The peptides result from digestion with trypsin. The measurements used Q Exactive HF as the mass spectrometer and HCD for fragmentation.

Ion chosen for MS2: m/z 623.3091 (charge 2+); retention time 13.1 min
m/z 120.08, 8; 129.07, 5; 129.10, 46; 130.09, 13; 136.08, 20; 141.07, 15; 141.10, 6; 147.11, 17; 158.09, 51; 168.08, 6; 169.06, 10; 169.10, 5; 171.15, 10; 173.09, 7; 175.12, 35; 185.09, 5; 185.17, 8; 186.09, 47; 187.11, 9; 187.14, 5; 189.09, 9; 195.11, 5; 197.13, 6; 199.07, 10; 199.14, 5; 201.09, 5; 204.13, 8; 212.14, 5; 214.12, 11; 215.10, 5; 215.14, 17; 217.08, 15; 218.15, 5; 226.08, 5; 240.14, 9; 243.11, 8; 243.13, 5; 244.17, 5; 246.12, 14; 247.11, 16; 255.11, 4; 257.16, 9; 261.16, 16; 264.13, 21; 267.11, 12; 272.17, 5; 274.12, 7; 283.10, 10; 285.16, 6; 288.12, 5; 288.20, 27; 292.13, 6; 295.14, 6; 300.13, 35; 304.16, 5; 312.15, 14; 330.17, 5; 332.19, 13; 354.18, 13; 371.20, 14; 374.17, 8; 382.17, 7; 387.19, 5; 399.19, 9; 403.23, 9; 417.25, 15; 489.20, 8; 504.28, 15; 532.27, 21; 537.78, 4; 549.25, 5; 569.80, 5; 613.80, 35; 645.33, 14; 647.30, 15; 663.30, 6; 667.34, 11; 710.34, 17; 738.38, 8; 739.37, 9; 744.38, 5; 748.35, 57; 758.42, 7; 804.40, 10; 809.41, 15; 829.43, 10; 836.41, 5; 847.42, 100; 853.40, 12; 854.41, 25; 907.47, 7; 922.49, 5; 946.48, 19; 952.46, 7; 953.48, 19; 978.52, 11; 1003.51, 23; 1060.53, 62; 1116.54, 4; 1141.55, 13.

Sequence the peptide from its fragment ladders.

A precursor at m/z 623.3091 with charge 2+ means a neutral mass of 1244.604 Da.

The y ions, taken from the C-terminus, build up from water plus a proton (19.018):
y1 175.12: +156.10 = R
y2 288.20: +113.08 = L/I
y3 417.25: +129.05 = E
y4 532.27: +115.02 = D
y5 647.30: +115.03 = D
y6 748.35: +101.05 = T
y7 847.42: +99.07 = V
y8 946.48: +99.06 = V
y9 1003.51: +57.03 = G
y10 1060.53: +57.02 = G
What is left from the last y ion to MH+: 185.08 = a gap (could be A + N, or G + Q, in either order)

b series, N-terminal residue first, counted from a proton (1.007):
b2 186.09: +185.08 = a gap (could be A + N, or G + Q, in either order)
b3 243.11: +57.02 = G
b4 300.13: +57.02 = G
b5 399.19: +99.06 = V

So far the sequence reads {185.08}GGVVTDDELR, with masses in place of the unread parts. Leu and Ile weigh the same, so both are written L.

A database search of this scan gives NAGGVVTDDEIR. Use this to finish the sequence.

185.08: NA, 185.080 by calculation
Calculated mass 1244.600 Da; observed 1244.604 Da.

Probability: 99%
Peak identities:
y1 175.12
y2 288.20
y3 417.25
y4 532.27
y5 647.30
y6 748.35
y7 847.42
y8 946.48
y9 1003.51
y10 1060.53
b2 186.09
b3 243.11
b4 300.13
b5 399.19
b2-H2O 168.08
b2-NH3 169.06
b3-NH3 226.08
b4-NH3 283.10
b5-NH3 382.17
a2 158.09
a5 371.20
int(AG) 129.07
int(VV-CO) 171.15
int(TD-CO) 189.09
int(TD-H2O) 199.07
int(VV) 199.14
int(GGV) 214.12
int(EI-CO) 215.14
int(TD) 217.08
int(EI) 243.13
int(AGGV) 285.16